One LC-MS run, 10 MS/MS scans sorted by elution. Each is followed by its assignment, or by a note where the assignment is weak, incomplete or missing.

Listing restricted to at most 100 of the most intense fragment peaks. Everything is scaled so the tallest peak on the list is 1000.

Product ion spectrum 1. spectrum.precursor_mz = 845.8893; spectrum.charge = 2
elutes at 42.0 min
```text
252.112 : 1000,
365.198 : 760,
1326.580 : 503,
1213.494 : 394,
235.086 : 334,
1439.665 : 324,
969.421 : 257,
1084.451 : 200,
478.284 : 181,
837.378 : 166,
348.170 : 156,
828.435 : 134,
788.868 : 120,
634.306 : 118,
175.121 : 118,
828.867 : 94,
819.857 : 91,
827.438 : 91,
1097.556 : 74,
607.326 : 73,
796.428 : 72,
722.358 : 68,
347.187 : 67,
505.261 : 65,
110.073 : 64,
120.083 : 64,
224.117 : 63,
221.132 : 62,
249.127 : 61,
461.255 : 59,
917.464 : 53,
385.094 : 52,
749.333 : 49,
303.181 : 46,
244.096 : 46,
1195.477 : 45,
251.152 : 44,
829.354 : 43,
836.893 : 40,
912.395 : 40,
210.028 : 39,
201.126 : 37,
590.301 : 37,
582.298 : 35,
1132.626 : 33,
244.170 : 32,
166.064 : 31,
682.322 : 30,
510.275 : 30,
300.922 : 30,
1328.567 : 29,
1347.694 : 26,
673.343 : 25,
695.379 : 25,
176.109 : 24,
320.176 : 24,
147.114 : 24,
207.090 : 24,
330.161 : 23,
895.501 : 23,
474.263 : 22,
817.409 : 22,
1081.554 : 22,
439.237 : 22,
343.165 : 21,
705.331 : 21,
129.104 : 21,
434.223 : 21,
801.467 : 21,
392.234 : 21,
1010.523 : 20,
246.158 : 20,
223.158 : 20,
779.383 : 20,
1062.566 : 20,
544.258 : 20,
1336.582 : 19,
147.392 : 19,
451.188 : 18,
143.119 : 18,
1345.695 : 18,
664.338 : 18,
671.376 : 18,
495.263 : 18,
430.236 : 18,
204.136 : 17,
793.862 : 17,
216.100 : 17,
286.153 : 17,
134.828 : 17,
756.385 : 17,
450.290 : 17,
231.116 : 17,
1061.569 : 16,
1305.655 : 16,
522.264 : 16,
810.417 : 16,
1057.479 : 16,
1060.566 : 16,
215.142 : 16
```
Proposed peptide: NHLIEDGYDEAMGAR [0.99]
Peak identities:
175.121  y1
246.158  y2
303.181  y3
434.223  y4
505.261  y5
634.306  y6
749.333  y7
912.395  y8
969.421  y9
1084.451  y10
1213.494  y11
1326.580  y12
1439.665  y13
788.868  y14²⁺
252.112  b2
365.198  b3
478.284  b4
607.326  b5
722.358  b6
779.383  b7
1057.479  b9
286.153  y3-NH3
1195.477  y11-H2O
235.086  b2-NH3
347.187  b3-H2O
348.170  b3-NH3
461.255  b4-NH3
590.301  b5-NH3
705.331  b6-NH3
224.117  a2
450.290  a4
837.378  p-NH3²⁺
223.158  internal HL-CO
251.152  internal HL
110.073  H immonium

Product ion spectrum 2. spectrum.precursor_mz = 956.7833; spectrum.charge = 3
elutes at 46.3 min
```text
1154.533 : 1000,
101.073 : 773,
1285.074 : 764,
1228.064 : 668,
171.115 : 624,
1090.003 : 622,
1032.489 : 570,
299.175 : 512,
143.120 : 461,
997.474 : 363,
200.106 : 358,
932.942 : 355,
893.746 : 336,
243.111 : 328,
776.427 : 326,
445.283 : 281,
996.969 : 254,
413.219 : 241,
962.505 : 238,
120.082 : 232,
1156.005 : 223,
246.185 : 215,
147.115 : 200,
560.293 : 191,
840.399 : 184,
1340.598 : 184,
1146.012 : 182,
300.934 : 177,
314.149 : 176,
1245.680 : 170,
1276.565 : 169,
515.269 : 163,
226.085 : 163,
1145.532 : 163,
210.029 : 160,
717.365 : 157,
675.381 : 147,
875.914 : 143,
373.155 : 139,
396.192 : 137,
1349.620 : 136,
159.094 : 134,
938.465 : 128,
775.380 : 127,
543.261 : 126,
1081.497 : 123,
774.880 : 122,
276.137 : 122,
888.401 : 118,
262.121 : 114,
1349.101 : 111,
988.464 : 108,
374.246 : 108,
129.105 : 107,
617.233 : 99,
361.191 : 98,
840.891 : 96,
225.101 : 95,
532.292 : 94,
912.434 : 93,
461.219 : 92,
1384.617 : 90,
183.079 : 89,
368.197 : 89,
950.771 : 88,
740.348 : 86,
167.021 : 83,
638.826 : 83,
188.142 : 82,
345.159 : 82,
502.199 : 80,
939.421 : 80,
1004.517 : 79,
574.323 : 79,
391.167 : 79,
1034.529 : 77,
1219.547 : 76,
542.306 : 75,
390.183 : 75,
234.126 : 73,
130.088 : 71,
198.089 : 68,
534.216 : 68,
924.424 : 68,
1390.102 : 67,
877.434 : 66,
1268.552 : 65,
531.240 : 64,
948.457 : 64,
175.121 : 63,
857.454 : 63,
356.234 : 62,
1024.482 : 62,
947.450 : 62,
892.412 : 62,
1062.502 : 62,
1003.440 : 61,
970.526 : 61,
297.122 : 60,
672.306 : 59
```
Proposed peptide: VAQNFEDAQNAMDRDEAWTTEAQVK selected as M+1 [0.99]
Peak identities:
147.115  y1
246.185  y2
374.246  y3
445.283  y4
574.323  y5
675.381  y6
776.427  y7
962.505  y8
717.365  y12²⁺
774.880  y13²⁺
840.399  y14²⁺
875.914  y15²⁺
932.942  y16²⁺
996.969  y17²⁺
1032.489  y18²⁺
1090.003  y19²⁺
1154.533  y20²⁺
1228.064  y21²⁺
1285.074  y22²⁺
1349.101  y23²⁺
1384.617  y24²⁺
171.115  b2
299.175  b3
413.219  b4
560.293  b5
129.105  y1-H2O
130.088  y1-NH3
356.234  y3-H2O
924.424  y16-NH3²⁺
988.464  y17-NH3²⁺
1081.497  y19-NH3²⁺
1145.532  y20-H2O²⁺
1146.012  y20-NH3²⁺
1219.547  y21-NH3²⁺
1276.565  y22-NH3²⁺
1340.598  y23-NH3²⁺
396.192  b4-NH3
543.261  b5-NH3
672.306  b6-NH3
143.120  a2
532.292  a5
950.771  p-NH3³⁺
200.106  internal AQ
234.126  internal NF-CO
243.111  internal QN
262.121  internal NF
314.149  internal AQN
373.155  internal NFE-H2O
390.183  internal QNF
391.167  internal NFE
461.219  internal AQNF
502.199  internal DEAW
101.073  Q immonium
120.082  F immonium
159.094  W immonium
775.380  y13²⁺+i
997.474  y17²⁺+i

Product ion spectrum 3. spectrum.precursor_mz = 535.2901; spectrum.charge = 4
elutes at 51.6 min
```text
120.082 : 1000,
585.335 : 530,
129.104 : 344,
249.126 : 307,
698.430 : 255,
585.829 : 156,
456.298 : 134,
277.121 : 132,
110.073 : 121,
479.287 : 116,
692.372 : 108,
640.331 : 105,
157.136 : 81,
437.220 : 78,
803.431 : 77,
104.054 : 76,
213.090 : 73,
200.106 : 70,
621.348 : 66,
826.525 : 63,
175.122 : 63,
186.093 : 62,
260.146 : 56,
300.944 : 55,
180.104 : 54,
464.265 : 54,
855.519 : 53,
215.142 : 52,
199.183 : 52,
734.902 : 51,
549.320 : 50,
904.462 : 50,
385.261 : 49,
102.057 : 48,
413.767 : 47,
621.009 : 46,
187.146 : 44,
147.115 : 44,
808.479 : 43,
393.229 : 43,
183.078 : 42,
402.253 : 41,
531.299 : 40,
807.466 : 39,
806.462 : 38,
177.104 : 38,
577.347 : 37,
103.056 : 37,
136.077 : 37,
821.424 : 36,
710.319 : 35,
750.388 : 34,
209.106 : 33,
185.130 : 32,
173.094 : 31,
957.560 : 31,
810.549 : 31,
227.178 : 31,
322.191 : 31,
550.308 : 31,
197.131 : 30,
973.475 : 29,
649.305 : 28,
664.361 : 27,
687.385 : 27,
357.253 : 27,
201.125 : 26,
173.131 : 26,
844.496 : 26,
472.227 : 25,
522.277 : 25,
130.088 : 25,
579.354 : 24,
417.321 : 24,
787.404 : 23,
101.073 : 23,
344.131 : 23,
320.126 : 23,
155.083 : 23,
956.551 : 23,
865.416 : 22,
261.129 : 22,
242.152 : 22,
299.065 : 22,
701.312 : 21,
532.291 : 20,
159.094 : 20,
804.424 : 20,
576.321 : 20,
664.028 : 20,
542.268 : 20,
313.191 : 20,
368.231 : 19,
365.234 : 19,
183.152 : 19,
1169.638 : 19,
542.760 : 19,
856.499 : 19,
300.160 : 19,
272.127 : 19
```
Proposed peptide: FEAAIHALDPDMKIEAPIR selected as M+1 [0.99]
Peak identities:
175.122  y1
385.261  y3
456.298  y4
585.335  y5
698.430  y6
826.525  y7
413.767  y7²⁺
957.560  y8
479.287  y8²⁺
1169.638  y10
734.902  y13²⁺
803.431  y14²⁺
621.009  y17³⁺
664.028  y18³⁺
277.121  b2
532.291  b5
368.231  y3-NH3
576.321  y10-H2O²⁺
249.126  a2
157.136  internal AI-CO
185.130  internal AI
209.106  internal HA
213.090  internal DP
260.146  internal MK
272.127  internal EAA
300.160  internal ALD
322.191  internal AIH
344.131  internal PDM
393.229  internal AAIH
437.220  internal HALD
472.227  internal PDMK
102.057  E immonium
104.054  M immonium
110.073  H immonium
120.082  F immonium
621.348  y17³⁺+i
664.361  y18³⁺+i

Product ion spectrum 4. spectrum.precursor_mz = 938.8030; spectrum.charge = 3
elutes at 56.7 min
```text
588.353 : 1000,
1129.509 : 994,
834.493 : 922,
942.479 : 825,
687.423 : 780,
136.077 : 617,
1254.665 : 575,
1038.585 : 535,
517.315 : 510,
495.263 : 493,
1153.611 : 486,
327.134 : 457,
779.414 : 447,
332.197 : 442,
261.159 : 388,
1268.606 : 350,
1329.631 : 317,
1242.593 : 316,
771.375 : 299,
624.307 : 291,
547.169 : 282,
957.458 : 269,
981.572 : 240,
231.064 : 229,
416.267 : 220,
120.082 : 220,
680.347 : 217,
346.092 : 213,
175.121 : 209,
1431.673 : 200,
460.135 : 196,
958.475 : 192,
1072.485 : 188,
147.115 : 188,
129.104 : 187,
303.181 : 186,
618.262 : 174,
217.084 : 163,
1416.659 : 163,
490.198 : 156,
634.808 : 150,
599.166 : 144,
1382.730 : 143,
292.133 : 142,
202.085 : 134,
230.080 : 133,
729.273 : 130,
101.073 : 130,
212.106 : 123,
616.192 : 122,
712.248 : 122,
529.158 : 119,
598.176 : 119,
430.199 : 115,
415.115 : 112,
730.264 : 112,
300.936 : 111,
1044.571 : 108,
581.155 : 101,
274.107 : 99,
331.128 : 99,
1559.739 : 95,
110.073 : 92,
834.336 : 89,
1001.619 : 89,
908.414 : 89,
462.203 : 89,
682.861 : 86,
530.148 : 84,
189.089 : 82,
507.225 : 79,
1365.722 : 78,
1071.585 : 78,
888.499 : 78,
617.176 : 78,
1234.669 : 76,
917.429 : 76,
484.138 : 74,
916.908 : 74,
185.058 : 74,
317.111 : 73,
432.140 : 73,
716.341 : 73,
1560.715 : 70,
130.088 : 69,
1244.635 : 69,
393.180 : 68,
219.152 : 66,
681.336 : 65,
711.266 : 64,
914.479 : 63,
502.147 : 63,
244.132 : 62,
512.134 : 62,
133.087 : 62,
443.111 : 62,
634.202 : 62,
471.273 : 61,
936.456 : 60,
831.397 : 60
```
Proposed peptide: SENVLHVYPNDYQTDGFFVATLQR selected as M+1 [0.99]
Peak identities:
175.121  y1
303.181  y2
416.267  y3
517.315  y4
588.353  y5
687.423  y6
834.493  y7
981.572  y8
1038.585  y9
1153.611  y10
1254.665  y11
1382.730  y12
936.456  y16²⁺
217.084  b2
331.128  b3
430.199  b4
680.347  b6
779.414  b7
942.479  b8
1268.606  b11
634.808  b11²⁺
1431.673  b12
716.341  b12²⁺
1559.739  b13
682.861  y12-H2O²⁺
908.414  b16-NH3²⁺
189.089  a2
914.479  a8
202.085  internal ND-CO
212.106  internal PN
230.080  internal ND
274.107  internal TDG
292.133  internal YQ
327.134  internal PND
393.180  internal YQT
490.198  internal YPND
618.262  internal PNDYQ
101.073  Q immonium
110.073  H immonium
120.082  F immonium
136.077  Y immonium

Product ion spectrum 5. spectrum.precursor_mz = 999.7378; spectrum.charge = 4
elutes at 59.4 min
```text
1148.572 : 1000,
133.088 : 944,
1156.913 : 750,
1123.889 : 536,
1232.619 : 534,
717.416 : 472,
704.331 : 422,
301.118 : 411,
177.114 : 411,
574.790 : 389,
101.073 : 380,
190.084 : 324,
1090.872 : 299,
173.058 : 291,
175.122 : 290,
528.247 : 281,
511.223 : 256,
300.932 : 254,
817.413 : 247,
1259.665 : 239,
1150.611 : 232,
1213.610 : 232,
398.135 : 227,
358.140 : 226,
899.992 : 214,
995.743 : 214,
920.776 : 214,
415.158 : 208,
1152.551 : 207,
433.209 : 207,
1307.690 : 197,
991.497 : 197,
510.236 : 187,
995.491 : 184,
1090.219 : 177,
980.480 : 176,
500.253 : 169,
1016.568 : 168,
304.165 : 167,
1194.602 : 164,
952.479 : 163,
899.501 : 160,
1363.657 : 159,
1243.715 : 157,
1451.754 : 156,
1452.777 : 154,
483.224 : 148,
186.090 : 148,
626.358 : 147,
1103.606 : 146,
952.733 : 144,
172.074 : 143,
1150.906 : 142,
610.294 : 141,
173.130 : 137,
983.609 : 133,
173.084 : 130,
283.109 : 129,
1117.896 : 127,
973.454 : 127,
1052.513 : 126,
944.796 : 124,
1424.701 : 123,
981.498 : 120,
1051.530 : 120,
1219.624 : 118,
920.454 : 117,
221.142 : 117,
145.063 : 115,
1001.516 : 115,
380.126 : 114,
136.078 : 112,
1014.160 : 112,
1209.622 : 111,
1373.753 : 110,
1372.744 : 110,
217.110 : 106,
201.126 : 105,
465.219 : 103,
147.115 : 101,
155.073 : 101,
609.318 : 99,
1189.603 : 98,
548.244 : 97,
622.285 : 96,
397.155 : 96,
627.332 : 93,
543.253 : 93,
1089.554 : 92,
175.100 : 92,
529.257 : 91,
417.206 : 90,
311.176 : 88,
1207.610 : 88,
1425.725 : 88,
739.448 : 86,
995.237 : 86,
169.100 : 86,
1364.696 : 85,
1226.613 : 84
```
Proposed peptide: DGQGGIVTLDNSVRPIAEIDSQLSEGSAPAYIGVDEER with a calcium ion in place of two protons (+37.947 Da) (unlocalised) [0.40]
Peak identities:
175.122  y1
304.165  y2
433.209  y3
217.110  y3²⁺
548.244  y4
704.331  y6
817.413  y7
980.480  y8
1051.530  y9
1148.572  y10
574.790  y10²⁺
1219.624  y11
1363.657  y13
1001.516  y28³⁺
1052.513  y29³⁺
1123.889  y31³⁺
1156.913  y32³⁺
1194.602  y33³⁺
1213.610  y34³⁺
1232.619  y35³⁺
173.058  b2
301.118  b3
358.140  b4
415.158  b5
528.247  b6
1152.551  b22²⁺
1424.701  b28²⁺
283.109  b3-H2O
397.155  b5-H2O
398.135  b5-NH3
510.236  b6-H2O
511.223  b6-NH3
610.294  b7-NH3
145.063  a2
500.253  a6
995.237  p-H2O⁴⁺
995.491  p-NH3⁴⁺
101.073  Q immonium
136.078  Y immonium
995.743  p-NH3⁴⁺+i

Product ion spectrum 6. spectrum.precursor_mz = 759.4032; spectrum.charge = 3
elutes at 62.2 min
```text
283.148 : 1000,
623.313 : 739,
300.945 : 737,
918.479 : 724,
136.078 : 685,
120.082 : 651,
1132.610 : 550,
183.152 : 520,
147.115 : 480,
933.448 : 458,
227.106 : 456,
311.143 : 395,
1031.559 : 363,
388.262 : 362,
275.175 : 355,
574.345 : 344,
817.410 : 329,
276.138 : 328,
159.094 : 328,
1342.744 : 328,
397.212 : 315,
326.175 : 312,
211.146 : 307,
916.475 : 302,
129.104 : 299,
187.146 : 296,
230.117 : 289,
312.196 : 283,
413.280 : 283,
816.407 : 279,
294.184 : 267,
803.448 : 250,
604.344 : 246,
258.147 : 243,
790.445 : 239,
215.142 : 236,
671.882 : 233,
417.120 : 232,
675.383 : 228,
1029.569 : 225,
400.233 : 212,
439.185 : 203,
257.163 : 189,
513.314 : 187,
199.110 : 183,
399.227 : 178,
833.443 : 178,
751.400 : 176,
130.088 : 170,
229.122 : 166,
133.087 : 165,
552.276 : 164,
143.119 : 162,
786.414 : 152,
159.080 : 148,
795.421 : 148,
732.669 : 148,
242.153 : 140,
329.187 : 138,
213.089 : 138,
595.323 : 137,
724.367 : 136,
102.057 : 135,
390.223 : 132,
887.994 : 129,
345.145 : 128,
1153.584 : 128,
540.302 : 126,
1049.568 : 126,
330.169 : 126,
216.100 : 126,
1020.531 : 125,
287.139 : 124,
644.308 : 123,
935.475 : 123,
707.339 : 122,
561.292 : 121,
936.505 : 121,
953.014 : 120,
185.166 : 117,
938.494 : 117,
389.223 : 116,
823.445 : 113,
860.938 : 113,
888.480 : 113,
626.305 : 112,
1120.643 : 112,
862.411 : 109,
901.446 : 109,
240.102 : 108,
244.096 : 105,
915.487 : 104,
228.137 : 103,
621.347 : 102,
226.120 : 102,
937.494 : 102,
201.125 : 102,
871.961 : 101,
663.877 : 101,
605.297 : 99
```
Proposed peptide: YFPEPDLAPITIDQTWIQK selected as M+1 [0.99]
Peak identities:
147.115  y1
275.175  y2
388.262  y3
574.345  y4
675.383  y5
803.448  y6
918.479  y7
1031.559  y8
1132.610  y9
1342.744  y11
671.882  y11²⁺
311.143  b2
862.411  b7
933.448  b8
129.104  y1-H2O
130.088  y1-NH3
257.163  y2-H2O
258.147  y2-NH3
329.187  y5-H2O²⁺
786.414  y6-NH3
901.446  y7-NH3
283.148  a2
294.184  internal PIT-H2O
312.196  internal PIT
326.175  internal PDL
330.169  internal TID
345.145  internal DQT
397.212  internal PDLA
439.185  internal PEPD
552.276  internal PEPDL
623.313  internal PEPDLA
102.057  E immonium
120.082  F immonium
136.078  Y immonium
159.094  W immonium

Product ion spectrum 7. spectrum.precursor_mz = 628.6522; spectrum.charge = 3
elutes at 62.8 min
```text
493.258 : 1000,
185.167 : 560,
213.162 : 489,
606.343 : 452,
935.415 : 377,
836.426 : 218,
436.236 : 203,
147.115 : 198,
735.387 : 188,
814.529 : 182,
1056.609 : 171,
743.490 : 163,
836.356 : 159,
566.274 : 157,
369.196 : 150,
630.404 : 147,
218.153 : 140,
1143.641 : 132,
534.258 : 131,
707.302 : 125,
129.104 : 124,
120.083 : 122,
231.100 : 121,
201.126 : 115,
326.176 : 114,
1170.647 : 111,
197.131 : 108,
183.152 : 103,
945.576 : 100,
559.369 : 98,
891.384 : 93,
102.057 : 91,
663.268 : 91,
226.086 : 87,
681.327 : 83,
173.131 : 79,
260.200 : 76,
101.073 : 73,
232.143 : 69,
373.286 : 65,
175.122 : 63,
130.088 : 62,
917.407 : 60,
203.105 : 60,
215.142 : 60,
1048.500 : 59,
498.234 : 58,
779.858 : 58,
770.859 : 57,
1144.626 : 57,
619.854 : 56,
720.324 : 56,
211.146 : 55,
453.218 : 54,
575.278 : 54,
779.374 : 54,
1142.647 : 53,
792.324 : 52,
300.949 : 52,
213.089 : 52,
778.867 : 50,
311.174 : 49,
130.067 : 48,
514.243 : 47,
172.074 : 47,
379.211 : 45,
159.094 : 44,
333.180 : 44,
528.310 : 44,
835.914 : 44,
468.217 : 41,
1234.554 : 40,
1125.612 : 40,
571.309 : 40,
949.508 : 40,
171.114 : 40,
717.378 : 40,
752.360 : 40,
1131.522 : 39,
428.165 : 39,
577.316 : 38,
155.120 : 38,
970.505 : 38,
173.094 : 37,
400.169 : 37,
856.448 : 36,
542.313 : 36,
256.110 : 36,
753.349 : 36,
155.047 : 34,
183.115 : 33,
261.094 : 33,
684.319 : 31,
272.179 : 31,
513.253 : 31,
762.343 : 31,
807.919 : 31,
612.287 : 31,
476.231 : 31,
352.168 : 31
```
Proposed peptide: GNPTLEAEVITELGGFGR with an aluminium ion in place of three protons (+23.958 Da) (unlocalised) [0.90]
Peak identities:
175.122  y1
232.143  y2
379.211  y3
436.236  y4
493.258  y5
606.343  y6
735.387  y7
172.074  b2
707.302  b7
935.415  b9
1048.500  b10
476.231  y5-NH3
717.378  y7-H2O
155.047  b2-NH3
352.168  b4-H2O
917.407  b9-H2O
102.057  E immonium
120.083  F immonium

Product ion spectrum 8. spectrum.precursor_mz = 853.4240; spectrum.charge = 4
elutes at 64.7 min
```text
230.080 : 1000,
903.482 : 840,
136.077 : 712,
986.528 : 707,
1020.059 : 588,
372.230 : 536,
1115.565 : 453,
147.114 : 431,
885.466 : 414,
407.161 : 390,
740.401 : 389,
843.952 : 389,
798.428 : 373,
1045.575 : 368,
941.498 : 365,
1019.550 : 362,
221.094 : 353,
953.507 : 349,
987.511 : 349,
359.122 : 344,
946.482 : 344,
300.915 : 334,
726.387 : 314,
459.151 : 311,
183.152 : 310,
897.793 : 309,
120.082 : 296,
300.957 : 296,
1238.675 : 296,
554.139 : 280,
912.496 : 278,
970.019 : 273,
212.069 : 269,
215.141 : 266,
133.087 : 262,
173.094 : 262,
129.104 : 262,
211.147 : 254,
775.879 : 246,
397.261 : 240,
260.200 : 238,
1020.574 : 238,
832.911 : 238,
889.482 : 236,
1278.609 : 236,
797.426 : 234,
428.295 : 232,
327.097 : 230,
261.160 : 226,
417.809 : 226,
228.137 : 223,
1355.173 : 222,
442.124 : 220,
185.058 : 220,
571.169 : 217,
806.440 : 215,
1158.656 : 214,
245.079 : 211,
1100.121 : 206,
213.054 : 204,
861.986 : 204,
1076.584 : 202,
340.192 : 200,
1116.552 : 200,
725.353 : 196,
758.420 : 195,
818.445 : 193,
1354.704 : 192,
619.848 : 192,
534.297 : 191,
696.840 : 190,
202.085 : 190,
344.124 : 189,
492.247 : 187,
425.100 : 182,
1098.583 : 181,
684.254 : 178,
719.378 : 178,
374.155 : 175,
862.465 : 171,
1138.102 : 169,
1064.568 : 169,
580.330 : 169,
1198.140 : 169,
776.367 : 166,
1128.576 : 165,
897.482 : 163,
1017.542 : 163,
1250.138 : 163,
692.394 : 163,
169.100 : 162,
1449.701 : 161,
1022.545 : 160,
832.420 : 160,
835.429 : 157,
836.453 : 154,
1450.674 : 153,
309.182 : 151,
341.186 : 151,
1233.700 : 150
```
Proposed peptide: DNNDELPIEIEHVAGVLTGNYETSSWQHLK selected as M+2 [0.90] / DNN(+0.98)DELPIEIEHVAGVLTGNYETSSWQHLK selected as M+1 [0.05]
Deamidation and a 13C precursor both add about 1 Da.
Peak identities for the first candidate:
147.114  y1
260.200  y2
397.261  y3
798.428  y6
885.466  y7
986.528  y8
1115.565  y9
696.840  y11²⁺
1449.701  y12
725.353  y12²⁺
775.879  y13²⁺
832.420  y14²⁺
1128.576  y20²⁺
1354.704  y24²⁺
903.482  y24³⁺
230.080  b2
344.124  b3
459.151  b4
129.104  y1-H2O
212.069  b2-H2O
213.054  b2-NH3
327.097  b3-NH3
442.124  b4-NH3
571.169  b5-NH3
684.254  b6-NH3
202.085  a2
228.137  internal VAG
340.192  internal ELP
359.122  internal NDE
407.161  internal NYE
719.378  internal PIEIEH
136.077  Y immonium

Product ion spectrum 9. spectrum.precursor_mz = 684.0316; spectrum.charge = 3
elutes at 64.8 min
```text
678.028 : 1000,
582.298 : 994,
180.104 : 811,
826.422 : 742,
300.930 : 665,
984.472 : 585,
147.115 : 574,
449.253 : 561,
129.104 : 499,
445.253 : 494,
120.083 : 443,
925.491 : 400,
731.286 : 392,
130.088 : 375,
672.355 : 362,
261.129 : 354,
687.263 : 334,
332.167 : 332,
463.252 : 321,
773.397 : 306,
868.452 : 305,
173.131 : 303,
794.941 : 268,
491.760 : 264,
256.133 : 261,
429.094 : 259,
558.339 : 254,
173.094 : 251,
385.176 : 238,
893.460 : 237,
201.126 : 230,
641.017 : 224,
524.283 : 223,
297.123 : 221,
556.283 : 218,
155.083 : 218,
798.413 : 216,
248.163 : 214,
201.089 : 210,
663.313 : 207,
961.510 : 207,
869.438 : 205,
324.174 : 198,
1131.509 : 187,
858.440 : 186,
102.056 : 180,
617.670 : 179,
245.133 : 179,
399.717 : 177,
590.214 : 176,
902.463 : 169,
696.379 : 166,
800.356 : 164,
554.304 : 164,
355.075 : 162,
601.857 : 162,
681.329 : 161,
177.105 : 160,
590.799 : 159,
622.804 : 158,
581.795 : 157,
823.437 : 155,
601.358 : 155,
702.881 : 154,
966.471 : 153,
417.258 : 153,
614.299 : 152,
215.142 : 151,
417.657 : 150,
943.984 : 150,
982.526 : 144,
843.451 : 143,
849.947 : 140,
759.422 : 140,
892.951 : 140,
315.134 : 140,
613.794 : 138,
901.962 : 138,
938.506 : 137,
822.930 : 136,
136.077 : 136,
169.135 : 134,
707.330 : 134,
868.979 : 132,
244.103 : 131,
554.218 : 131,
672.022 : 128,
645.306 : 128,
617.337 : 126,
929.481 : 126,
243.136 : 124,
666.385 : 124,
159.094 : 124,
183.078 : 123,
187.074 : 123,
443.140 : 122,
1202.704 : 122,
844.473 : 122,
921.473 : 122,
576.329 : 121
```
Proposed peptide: EANFALPLLAGPEIAVASTK, carrying a calcium ion in place of two protons (+37.947 Da) at an undetermined site [0.35]
Peak identities:
147.115  y1
248.163  y2
576.329  y6
702.881  y14²⁺
759.422  y15²⁺
794.941  y16²⁺
925.491  y18²⁺
617.337  y18³⁺
641.017  y19³⁺
201.089  b2
315.134  b3
129.104  y1-H2O
130.088  y1-NH3
159.094  y3-H2O²⁺
558.339  y6-H2O
183.078  b2-H2O
297.123  b3-H2O
102.056  a1
173.094  a2
678.028  p-H2O³⁺
120.083  F immonium
617.670  y18³⁺+i

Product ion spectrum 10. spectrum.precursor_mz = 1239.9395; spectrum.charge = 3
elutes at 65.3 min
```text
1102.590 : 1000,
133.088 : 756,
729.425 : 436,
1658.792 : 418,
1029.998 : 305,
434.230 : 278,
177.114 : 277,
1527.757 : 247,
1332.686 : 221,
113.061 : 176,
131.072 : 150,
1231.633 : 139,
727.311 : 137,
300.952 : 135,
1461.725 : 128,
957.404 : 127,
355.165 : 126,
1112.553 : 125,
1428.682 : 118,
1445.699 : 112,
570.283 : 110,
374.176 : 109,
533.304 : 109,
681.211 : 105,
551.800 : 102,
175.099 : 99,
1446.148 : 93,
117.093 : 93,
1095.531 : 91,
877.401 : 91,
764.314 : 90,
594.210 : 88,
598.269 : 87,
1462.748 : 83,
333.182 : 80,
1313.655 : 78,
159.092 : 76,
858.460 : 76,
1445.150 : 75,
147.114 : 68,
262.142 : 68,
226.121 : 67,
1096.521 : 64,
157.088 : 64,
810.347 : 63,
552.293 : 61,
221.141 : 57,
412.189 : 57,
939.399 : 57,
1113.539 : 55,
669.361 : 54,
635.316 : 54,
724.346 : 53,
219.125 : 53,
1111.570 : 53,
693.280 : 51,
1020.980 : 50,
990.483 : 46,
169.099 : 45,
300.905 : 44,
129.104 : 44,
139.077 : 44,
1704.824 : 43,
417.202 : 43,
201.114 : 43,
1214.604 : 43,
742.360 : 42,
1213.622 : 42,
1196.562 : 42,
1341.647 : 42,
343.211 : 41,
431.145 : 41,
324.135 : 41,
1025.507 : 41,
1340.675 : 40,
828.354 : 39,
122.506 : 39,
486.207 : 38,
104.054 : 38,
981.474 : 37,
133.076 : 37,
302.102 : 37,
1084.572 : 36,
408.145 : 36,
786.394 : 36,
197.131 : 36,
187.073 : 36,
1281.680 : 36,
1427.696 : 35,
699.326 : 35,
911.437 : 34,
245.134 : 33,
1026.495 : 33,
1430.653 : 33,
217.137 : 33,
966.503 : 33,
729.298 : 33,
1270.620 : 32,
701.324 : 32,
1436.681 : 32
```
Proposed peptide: DADEYVAILSHVDVMPAGEGWETEPFEPVVTADK selected as M+1 [0.99]
Peak identities:
147.114  y1
262.142  y2
333.182  y3
434.230  y4
533.304  y5
729.425  y7
858.460  y8
1102.590  y10
551.800  y10²⁺
1231.633  y11
1332.686  y12
1461.725  y13
1704.824  y15
981.474  y18²⁺
1029.998  y19²⁺
1095.531  y20²⁺
187.073  b2
302.102  b3
431.145  b4
594.210  b5
693.280  b6
764.314  b7
877.401  b8
990.483  b9
1313.655  b12
1428.682  b13
1527.757  b14
1658.792  b15
129.104  y1-H2O
417.202  y4-NH3
1084.572  y10-H2O
1213.622  y11-H2O
1214.604  y11-NH3
1020.980  y19-H2O²⁺
1196.562  b11-H2O
1026.495  b20-H2O²⁺
169.099  internal PA
197.131  internal PV
226.121  internal PAG
355.165  internal PAGE
374.176  internal EPF
408.145  internal DEY
412.189  internal PAGEG
598.269  internal PAGEGW
104.054  M immonium
159.092  W immonium

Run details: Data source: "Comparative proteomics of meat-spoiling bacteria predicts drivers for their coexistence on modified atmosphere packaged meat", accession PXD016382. Sample details: material: bacterial cells; medium: meat simulation medium; time: exponential growth phase. Digested with trypsin. For these measurements the instrument was Q Exactive HF-X and fragmentation was done by HCD.